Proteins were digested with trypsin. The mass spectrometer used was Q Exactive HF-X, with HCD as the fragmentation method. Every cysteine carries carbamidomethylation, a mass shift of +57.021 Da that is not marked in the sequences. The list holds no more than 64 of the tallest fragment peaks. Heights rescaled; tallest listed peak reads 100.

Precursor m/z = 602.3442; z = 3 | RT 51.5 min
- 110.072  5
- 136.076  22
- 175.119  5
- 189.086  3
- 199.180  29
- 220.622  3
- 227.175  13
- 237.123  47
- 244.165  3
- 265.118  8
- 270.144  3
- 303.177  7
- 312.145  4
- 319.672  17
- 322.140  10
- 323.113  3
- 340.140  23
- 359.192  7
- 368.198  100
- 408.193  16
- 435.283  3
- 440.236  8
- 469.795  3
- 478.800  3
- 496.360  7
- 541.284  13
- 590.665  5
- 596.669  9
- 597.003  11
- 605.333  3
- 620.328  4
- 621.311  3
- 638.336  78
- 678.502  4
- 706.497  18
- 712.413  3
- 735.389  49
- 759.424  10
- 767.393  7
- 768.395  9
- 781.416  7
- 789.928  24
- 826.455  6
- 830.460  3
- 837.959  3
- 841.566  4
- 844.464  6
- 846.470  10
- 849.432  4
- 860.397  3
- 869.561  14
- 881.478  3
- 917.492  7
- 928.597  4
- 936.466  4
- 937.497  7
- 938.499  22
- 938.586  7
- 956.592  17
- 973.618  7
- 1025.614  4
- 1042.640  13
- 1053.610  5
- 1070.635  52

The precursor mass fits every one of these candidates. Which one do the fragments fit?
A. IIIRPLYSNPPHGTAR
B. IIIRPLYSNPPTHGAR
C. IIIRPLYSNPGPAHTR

Answer: B

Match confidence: firm, 99%
Identified fragments: 368.198 is y7^2; 638.336 is y6; 1070.635 is b9; 735.389 is y7; 199.180 is a2; 789.928 is y14^2; 136.076 is Y immonium; 706.497 is b6; 319.672 is y6^2; 956.592 is b8; 869.561 is b7; 227.175 is b2; 1042.640 is a9; 541.284 is y5; 597.003 is prec-NH3^3 isotope; 846.470 is y15^2; 596.669 is prec-NH3^3; 440.236 is y4; 303.177 is y3; 496.360 is b4; 359.192 is y7-H2O^2; 781.416 is y14-NH3^2; 938.586 is b8-H2O; 175.119 is y1; 110.072 is H immonium; 1053.610 is b9-NH3; 678.502 is a6; 620.328 is y6-H2O; 841.566 is a7; 936.466 is y9; 928.597 is a8; 849.432 is y8; 220.622 is y4^2; 837.959 is y15-NH3^2; 435.283 is b7^2; 478.800 is b8^2; 469.795 is b8-H2O^2; 621.311 is y6-NH3